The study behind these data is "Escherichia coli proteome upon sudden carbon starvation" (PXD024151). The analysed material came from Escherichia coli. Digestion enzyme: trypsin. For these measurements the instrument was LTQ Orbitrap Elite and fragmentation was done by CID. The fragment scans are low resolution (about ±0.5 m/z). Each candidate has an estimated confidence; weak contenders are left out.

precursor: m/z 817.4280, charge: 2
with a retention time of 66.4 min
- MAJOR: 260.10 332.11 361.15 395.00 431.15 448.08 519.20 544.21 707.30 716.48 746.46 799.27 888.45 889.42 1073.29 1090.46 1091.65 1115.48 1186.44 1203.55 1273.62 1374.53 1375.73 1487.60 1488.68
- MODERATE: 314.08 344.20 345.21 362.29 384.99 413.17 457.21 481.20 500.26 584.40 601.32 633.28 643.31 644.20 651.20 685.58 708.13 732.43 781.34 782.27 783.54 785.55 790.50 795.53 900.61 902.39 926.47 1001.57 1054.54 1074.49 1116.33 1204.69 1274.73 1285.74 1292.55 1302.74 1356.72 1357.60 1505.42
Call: SDEVLSDRVNASTLK
ID confidence: 99%
Molecular formula: C67H116N20O27
Theoretical neutral mass: 1632.8319 Da
Mass error: +5.9 ppm
Explained intensity: 59%
Bonds covered: 12 of 14
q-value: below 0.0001
Protein's organism: Escherichia coli
Precursor neutral mass: 1632.841 Da
Order taken from the database: S1-D2, S6-D7
Identified fragments: 260.10 (y2+); 361.15 (y3+); 448.08 (y4+); 519.20 (y5+); 633.28 (y6+); 732.43 (y7+); 888.45 (y8+); 1090.46 (y10+); 1203.55 (y11+); 1302.74 (y12+); 716.48 (y13++); 332.11 (b3+); 431.15 (b4+); 544.21 (b5+); 902.39 (b8+); 1115.48 (b10+); 1186.44 (b11+); 1273.62 (b12+); 1374.53 (b13+); 1487.60 (b14+); 344.20 (y3-NH3+); 314.08 (b3-H2O+); 413.17 (b4-H2O+); 1091.65 (y10+ iso1); 1116.33 (b10+ iso1); 1204.69 (y11+ iso1); 1274.73 (b12+ iso1); 1488.68 (b14+ iso1)